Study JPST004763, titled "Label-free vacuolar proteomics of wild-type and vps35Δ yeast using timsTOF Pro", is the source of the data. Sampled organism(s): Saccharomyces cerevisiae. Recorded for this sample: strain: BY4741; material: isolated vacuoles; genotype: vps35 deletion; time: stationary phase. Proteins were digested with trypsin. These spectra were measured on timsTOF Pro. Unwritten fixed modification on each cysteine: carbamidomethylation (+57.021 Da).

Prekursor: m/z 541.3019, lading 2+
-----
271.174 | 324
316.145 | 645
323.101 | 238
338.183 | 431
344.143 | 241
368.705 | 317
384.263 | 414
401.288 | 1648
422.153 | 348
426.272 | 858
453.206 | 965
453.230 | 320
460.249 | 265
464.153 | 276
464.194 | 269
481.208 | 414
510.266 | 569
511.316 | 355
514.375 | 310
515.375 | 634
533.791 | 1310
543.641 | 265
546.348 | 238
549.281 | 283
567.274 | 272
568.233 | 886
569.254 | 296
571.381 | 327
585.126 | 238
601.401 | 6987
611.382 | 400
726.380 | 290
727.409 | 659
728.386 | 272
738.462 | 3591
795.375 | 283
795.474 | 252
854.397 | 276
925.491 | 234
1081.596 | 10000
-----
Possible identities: {"DDLHSILIR": "high, 99%"}
PTMs: none
Chemical formula: C47H80N14O15
Calculated mass: 1080.5928 Da
Error: -3.2 ppm
Bond coverage: 5 of 8
Observed mass: 1080.589 Da
Peak labels: 401.288 y3, 514.375 y4, 601.401 y5, 738.462 y6, 426.272 y7++, 344.143 b3, 481.208 b4, 568.233 b5, 271.174 y2-NH3, 384.263 y3-NH3, 316.145 a3, 453.206 a4, 1081.596 precursor, 338.183 int LHS